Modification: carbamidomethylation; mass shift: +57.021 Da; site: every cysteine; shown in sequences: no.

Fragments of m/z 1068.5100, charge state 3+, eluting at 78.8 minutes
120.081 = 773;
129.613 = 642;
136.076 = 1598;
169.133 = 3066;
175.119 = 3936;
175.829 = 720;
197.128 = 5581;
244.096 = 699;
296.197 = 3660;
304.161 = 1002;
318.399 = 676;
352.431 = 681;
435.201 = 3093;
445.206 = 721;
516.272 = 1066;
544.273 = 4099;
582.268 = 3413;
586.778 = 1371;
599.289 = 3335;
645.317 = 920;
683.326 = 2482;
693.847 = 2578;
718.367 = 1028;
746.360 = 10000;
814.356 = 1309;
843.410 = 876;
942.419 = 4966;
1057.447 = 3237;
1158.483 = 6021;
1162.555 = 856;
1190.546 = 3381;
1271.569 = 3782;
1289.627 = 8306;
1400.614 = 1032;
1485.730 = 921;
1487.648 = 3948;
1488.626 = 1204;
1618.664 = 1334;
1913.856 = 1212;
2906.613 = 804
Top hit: HSGGFIFPPSYVPVVMSELTDQMTFMER with an M+1 precursor (0.90)
PTMs: none
Monoisotopic mass: 3201.4974 Da
Share of listed intensity explained: 93%
Bond coverage: 20 of 27
Order not shown by the fragments: H1-I6, P9-Y11
Peaks accounted for:
m/z 120.081: Imm-F
m/z 136.076: Imm-Y
m/z 169.133: internal VP-CO
m/z 175.119: y1
m/z 197.128: internal VP
m/z 296.197: internal VPV
m/z 304.161: y2
m/z 435.201: y3
m/z 445.206: internal PPSY
m/z 544.273: internal PPSYV
m/z 582.268: y4
m/z 586.778: b11-H2O²⁺
m/z 599.289: b6
m/z 645.317: b12²⁺
m/z 683.326: y5
m/z 693.847: b13²⁺
m/z 718.367: a7
m/z 746.360: b7
m/z 814.356: y6
m/z 843.410: b8
m/z 942.419: y7
m/z 1057.447: y8
m/z 1158.483: y9
m/z 1190.546: b11
m/z 1271.569: y10
m/z 1289.627: b12
m/z 1400.614: y11
m/z 1485.730: b14
m/z 1487.648: y12
m/z 1618.664: y13
m/z 1913.856: y16

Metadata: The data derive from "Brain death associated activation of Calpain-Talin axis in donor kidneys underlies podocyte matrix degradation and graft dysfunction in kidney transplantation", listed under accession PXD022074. Species of origin: Homo sapiens. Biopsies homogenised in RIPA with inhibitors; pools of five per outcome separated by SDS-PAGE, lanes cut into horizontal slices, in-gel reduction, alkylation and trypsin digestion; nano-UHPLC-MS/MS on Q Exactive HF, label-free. The protein sample was treated with trypsin for digestion. The instrument was Q Exactive HF.